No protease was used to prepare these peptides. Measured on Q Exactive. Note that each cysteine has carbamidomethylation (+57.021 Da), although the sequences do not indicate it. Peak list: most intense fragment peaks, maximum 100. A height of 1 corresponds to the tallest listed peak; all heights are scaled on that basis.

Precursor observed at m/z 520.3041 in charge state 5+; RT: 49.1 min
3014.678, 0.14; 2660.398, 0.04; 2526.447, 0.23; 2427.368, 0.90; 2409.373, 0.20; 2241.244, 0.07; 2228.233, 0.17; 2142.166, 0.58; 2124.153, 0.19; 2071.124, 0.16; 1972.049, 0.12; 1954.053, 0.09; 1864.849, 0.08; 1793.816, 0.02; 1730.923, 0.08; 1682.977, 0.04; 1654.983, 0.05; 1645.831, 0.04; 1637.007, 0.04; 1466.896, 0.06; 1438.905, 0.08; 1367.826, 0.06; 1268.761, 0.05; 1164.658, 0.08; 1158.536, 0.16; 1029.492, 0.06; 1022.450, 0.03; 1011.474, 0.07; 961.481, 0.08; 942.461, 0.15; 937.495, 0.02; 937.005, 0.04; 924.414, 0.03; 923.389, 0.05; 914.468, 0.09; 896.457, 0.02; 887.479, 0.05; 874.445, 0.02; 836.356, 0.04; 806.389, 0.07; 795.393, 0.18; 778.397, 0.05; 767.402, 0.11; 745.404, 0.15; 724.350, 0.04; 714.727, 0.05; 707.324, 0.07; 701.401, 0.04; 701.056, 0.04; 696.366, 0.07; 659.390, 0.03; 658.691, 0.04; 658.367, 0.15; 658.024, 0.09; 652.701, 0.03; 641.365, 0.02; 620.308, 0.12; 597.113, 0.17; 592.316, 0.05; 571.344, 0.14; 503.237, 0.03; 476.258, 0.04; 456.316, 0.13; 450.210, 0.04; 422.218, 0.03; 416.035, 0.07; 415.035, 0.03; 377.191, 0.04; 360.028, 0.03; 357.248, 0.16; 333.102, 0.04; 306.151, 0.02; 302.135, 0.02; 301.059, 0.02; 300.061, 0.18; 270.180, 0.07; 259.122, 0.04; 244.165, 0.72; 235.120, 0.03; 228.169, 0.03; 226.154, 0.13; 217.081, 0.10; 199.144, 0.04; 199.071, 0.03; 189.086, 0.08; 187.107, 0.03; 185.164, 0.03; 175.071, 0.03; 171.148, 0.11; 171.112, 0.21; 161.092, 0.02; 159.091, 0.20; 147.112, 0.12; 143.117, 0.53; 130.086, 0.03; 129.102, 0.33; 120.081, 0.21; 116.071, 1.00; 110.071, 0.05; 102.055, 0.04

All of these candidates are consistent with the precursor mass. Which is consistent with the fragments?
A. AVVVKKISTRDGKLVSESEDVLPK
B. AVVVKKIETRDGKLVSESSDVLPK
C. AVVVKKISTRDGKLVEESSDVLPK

Answer: B
b and y ions matched: 15 for A, 19 for B and 17 for C.

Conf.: very strong, 99%
Fragment annotation: 147.112 -> y1 | 244.165 -> y2 | 357.248 -> y3 | 456.316 -> y4 | 571.344 -> y5 | 745.404 -> y7 | 874.445 -> y8 | 961.481 -> y9 | 1730.923 -> y16 | 701.056 -> y19(3+) | 1164.658 -> y21(2+) | 2427.368 -> y22 | 2526.447 -> y23 | 171.112 -> b2 | 270.180 -> b3 | 1637.007 -> b15 | 2142.166 -> b20 | 714.727 -> b20(3+) | 2241.244 -> b21 | 129.102 -> y1-18 | 130.086 -> y1-17 | 226.154 -> y2-18 | 2409.373 -> y22-18 | 2124.153 -> b20-18 | 143.117 -> a2 | 171.148 -> int(VV-28) | 175.071 -> int(SS) | 187.107 -> int(VS) | 189.086 -> int(SE-28) | 199.071 -> int(SE-18) | 199.144 -> int(VV) | 217.081 -> int(SE) | 228.169 -> int(VK) | 302.135 -> int(SDV) | 102.055 -> imm. E